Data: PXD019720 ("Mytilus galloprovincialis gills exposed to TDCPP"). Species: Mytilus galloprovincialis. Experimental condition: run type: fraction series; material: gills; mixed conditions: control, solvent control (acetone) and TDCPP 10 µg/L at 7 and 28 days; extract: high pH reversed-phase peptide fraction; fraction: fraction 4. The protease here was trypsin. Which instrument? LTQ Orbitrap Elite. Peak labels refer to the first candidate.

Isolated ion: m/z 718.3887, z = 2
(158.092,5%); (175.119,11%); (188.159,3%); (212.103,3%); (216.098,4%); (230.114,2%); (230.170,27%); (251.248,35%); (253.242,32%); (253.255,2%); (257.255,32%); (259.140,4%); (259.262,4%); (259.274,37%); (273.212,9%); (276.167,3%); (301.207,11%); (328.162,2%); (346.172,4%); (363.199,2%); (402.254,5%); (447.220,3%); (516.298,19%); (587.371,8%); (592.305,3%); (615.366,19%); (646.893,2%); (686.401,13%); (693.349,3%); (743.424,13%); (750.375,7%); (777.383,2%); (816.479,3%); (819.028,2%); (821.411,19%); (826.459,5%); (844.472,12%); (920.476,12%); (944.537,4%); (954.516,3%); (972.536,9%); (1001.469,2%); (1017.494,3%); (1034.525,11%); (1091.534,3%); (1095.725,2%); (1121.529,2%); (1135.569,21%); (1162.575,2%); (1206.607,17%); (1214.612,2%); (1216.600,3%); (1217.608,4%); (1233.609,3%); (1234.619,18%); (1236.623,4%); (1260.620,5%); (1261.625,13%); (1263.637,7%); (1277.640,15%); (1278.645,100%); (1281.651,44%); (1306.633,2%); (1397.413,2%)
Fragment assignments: [(175.119, "y1 +R"), (276.167, "y2 +T"), (363.199, "y3 +S"), (592.305, "y5 +QT"), (693.349, "y6 +T"), (750.375, "y7 +G"), (821.411, "y8 +A"), (920.476, "y9 +V"), (1034.525, "y10 +N"), (1135.569, "y11 +T"), (301.207, "b1 +(tmt)-A"), (402.254, "b2 +T"), (516.298, "b3 +N"), (615.366, "b4 +V"), (686.401, "b5 +A"), (743.424, "b6 +G"), (844.472, "b7 +T"), (972.536, "b8 +Q"), (158.092, "y1-17"), (259.140, "y2-17"), (346.172, "y3-17"), (447.220, "y4-17"), (1017.494, "y10-17"), (826.459, "b7-18"), (954.516, "b8-18"), (273.212, "a1"), (587.371, "a4"), (816.479, "a7"), (944.537, "a8"), (212.103, "internal-AGT-18"), (230.114, "internal-AGT"), (230.170, "cleaved tag")]
Likeliest peptide: (tmt)-ATNVAGTQTSTR 99%
Modified residues: a TMT 6/10/11-plex tag on the N-terminus
Molecular formula: C55[13C]4H103N18[15N]O22
Calculated mass: 1434.7630 Da
Precursor mass error: -0.1 ppm
Share of listed intensity explained: 40%
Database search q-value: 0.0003
Protein match: Ig-like domain-containing protein (MGAL_10B015578, A0A8B6HCT8)
Protein's organism: Mytilus galloprovincialis
Measured neutral mass: 1434.763 Da
Residues whose order the peaks leave open: none